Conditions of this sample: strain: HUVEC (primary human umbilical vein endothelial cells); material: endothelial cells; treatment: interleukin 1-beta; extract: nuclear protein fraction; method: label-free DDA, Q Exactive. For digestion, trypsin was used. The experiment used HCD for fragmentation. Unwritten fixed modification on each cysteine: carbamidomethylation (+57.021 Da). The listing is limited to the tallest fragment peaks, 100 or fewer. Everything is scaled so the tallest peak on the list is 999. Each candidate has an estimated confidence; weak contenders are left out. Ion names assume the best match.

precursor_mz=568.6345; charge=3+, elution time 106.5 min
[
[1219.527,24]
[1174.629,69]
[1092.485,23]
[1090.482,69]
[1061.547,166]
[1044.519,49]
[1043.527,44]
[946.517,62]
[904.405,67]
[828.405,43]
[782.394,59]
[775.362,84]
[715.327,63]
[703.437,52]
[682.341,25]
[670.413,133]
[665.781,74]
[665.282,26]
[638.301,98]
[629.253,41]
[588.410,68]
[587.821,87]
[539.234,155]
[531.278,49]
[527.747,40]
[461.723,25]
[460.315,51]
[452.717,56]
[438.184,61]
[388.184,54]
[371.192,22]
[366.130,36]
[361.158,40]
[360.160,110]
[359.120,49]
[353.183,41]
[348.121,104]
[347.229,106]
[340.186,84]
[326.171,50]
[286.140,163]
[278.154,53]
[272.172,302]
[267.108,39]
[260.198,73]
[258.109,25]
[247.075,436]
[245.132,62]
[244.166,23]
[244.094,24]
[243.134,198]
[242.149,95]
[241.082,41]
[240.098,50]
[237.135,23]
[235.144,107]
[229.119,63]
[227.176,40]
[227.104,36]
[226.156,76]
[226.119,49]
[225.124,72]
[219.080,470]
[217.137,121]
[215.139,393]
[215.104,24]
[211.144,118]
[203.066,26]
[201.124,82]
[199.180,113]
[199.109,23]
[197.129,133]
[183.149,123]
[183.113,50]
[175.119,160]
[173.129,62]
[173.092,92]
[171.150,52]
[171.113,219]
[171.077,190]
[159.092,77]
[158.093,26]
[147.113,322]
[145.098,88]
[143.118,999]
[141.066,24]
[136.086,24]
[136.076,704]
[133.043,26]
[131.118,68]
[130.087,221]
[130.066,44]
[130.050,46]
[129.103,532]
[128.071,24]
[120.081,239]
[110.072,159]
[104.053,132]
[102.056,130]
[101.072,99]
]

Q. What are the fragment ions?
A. {"a2": 143.118, "y1-H2O": 129.103, "y1": 147.113, "y1-NH3": 130.087, "b2": 171.113, "y9": 1061.547, "b3": 286.140, "Imm-M": 104.053, "Imm-E": 102.056, "int(DML)": 360.160, "y3": 347.229, "y10++": 587.821, "y2": 260.198, "y10": 1174.629, "y5": 588.410, "y8": 946.517, "y6": 703.437, "y4": 460.315, "int(DNE)": 359.120, "y9++": 531.278, "y9-NH3": 1044.519}

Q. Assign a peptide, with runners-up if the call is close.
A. AVDMLLDNEDKISIK
Confidence: 99%
Alternative assignments: none in contention

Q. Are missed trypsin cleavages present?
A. After K11; 1 in total.